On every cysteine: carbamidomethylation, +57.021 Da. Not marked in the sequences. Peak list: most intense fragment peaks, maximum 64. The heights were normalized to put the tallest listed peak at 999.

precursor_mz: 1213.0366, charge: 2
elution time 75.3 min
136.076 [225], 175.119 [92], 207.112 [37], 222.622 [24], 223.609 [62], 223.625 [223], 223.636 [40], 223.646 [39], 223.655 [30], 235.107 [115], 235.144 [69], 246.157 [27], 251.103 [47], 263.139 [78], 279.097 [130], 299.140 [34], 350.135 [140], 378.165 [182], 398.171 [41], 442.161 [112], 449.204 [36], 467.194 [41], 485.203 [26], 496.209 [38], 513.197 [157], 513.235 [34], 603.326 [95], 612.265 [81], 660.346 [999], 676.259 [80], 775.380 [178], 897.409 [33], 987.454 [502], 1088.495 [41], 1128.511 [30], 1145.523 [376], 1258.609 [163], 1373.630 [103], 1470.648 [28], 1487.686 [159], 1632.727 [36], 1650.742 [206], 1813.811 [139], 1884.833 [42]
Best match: VYDYAYYNDLGTPDDGPPYAR (prob. 0.99)
Modified residues: none
Calculated mass: 2424.0546 Da
Explained intensity: 86%
Precursor neutral mass: 2424.059 Da
Residues whose order the peaks leave open: V1-Y2, P13-D14, P17-Y19
Assignments: imm(Y) at 136.076; y1 at 175.119; YA-CO internal at 207.112; YA internal at 235.107; a2 at 235.144; y2 at 246.157; YD-CO internal at 251.103; b2 at 263.139; YD internal at 279.097; DYA internal at 350.135; b3 at 378.165; YAY internal at 398.171; YDY internal at 442.161; YDYA internal at 513.197; y5 at 603.326; b5 at 612.265; y6 at 660.346; y7 at 775.380; y9 at 987.454; y10 at 1088.495; y11-NH3 at 1128.511; y11 at 1145.523; y12 at 1258.609; y13 at 1373.630; y14-NH3 at 1470.648; y14 at 1487.686; y15-H2O at 1632.727; y15 at 1650.742; y16 at 1813.811; y17 at 1884.833

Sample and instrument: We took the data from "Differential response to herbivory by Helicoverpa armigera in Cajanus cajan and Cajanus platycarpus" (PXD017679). The sample under study is from Cajanus cajan. Recorded for this sample: material: leaf. The sample was digested using trypsin. The mass spectrometer used for acquisition was Q Exactive HF.